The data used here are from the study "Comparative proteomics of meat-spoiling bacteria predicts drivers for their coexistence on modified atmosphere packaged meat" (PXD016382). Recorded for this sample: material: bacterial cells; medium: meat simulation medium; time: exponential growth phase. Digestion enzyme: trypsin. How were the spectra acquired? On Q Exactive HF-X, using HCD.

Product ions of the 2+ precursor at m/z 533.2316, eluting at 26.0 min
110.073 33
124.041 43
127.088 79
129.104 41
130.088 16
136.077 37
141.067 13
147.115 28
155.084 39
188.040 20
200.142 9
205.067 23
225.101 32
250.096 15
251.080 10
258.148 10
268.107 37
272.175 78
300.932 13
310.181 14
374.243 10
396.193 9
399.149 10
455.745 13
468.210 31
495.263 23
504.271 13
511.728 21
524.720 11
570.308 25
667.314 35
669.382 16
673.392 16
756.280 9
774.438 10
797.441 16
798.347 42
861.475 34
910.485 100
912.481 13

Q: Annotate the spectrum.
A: y1 +K (147.115) | y2 +Y (310.181) | y4 +AN (495.263) | y6 +GD (667.314) | y7 +M (798.347) | y8 2+ +H (468.210) | b2 +[Carbamyl]-SH (268.107) | b3 +M (399.149) | b7 (756.280) | y1-H2O (129.104) | y1-NH3 (130.088) | b2-H2O (250.096) | precursor-NH3 2+ (524.720) | imm. H (110.073) | imm. Y (136.077)

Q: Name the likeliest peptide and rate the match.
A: [Carbamyl]-SHMGDANYK
Confidence in the match: 85%
Could also be: none in contention

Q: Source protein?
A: Chaperone protein DnaK (dnaK, A0AB35FWL2, Leuconostoc gelidum), residues 69 to 77; the same sequence is also encoded elsewhere (other genes: 1).

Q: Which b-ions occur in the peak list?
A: b2, b3 and b7.

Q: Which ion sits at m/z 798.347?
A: The signal at m/z 798.347 is annotated y7: the last 7 residues (MGDANYK), charge 1+.

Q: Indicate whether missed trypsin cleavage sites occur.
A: Count: 0.